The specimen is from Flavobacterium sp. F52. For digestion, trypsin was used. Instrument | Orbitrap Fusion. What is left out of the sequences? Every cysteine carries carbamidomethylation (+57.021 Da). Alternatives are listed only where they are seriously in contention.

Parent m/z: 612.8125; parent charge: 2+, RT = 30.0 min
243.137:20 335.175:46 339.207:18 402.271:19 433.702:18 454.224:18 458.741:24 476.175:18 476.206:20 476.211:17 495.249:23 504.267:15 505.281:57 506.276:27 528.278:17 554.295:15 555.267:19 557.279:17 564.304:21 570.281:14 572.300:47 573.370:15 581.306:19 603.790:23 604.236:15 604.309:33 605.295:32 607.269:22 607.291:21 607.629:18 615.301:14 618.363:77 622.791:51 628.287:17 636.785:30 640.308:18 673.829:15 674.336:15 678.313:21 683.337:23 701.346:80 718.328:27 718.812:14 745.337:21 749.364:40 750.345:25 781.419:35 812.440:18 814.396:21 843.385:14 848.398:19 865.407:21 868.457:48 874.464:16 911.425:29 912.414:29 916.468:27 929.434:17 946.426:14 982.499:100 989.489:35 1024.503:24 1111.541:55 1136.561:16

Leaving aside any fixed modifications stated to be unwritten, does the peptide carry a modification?
None.

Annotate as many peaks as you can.
243.137: b2; 335.175: y3; 505.281: y5; 604.309: precursor-NH3^2; 607.269: b5; 618.363: y6; 781.419: y7; 868.457: y8; 982.499: y9; 1111.541: y10

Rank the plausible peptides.
IENSYIGIMGK 0.90

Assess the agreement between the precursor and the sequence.
The error is -9.4 ppm relative to the theoretical m/z of 612.8183.

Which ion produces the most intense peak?
At m/z 982.499 the ion is y9, which denotes the last 9 residues (NSYIGIMGK), charge 1+.

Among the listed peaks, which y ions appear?
y3, y5, y6, y7, y8, y9 and y10.